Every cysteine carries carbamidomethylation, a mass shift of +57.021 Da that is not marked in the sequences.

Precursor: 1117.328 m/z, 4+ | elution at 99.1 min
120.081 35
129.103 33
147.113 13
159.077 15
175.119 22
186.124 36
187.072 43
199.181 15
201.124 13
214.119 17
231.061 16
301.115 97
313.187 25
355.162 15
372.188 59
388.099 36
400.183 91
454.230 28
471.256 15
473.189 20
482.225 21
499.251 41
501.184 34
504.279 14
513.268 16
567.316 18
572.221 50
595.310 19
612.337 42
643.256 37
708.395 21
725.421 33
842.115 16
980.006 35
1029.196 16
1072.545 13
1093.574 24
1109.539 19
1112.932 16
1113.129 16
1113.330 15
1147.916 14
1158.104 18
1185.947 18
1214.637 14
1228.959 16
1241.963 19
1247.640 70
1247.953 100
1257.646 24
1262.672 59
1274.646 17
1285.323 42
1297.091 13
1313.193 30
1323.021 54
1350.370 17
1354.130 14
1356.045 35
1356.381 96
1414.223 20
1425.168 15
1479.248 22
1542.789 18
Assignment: GENVVLLGEIDLEKESDTPLQQVSIEEILEEQRVEQQTK with an M+1 precursor
Confidence in the match: 0.90
PTMs: none; Calculated monoisotopic mass: 4464.2759 Da; Explained intensity: 62%; Cleavages seen: 16 of 38; From protein: U6 snRNA-associated Sm-like protein LSm1 (LSM1, O15116); Position in protein: 68-106; Organism: Homo sapiens; Precursor neutral mass: 4465.283 Da (M+1 peak); Order not fixed by the main ion series: G1-E2, G8-I10, D11-E13, K14-E15, S16-D17, P19-Q21, Q22-V23, S24-L29, E30-E35, Q36-T38
Marked peaks: b3 (301.115) | y35+++ iso1 (1356.381) | b4 (400.183) | y32+++ (1247.640) | a4 (372.188) | y21++ (1262.672) | y34+++ (1323.021) | b2 (187.072) | b6 (612.337) | y33+++ (1285.323) | b5 (499.251) | internal NV-CO (186.124) | y16++ (980.006) | y35+++ (1356.045) | y1-H2O (129.103) | b7 (725.421) | y22++ (1313.193) | internal NVV (313.187) | y18++ (1093.574) | b7-NH3 (708.395) | b5-NH3 (482.225) | y24++ (1414.223) | b6-NH3 (595.310) | y26++ (1542.789) | internal NV (214.119) | y10 (1274.646) | y21+++ (842.115) | a2 (159.077) | a5 (471.256) | y4 (504.279) | y29+++ (1147.916) | internal SI (201.124) | y1 (147.113)

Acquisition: Organism of origin: Homo sapiens. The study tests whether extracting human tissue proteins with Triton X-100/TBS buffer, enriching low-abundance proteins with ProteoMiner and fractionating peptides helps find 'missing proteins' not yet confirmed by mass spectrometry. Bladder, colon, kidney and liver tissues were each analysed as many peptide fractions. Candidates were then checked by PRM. The sample: material: kidney tissue; method: LC-MS/MS, Q Exactive HF. Protease used: trypsin. Dissociation method: HCD.